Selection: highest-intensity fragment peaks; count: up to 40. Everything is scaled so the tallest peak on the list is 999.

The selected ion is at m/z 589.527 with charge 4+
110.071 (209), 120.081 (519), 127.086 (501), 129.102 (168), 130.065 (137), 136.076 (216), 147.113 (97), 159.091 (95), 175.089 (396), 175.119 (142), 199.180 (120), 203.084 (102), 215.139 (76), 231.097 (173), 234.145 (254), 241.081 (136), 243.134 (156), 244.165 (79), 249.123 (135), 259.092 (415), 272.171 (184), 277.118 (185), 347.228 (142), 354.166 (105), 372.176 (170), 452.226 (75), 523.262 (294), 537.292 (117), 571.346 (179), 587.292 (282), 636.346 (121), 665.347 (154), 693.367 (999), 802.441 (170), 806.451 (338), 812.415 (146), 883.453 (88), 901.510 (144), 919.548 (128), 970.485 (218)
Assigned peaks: 175.12 is y1+ +R, 272.17 is y2+ +P, 537.29 is y4+ +QH, 665.35 is y5+ +Q, 812.42 is y6+ +F, 883.45 is y7+ +A, 970.49 is y8+ +S, 203.08 is b2+ +AM, 175.09 is a2+, 110.07 is immonium H, 120.08 is immonium F, 159.09 is immonium W
Putative peptide: AMEEGVNHMWTVSAFQQHPR
How sure: fairly high
Intensity explained: 28%
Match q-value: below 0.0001
From protein: Glucosamine-6-phosphate deaminase 2 (Gnpda2, Q9CRC9)
Residues: 215-234
Protein's organism: Mus musculus

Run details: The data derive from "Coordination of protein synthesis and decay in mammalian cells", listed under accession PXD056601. The sample was obtained from Mus musculus. Protease: trypsin. Data were collected with HCD fragmentation on Orbitrap Exploris 480.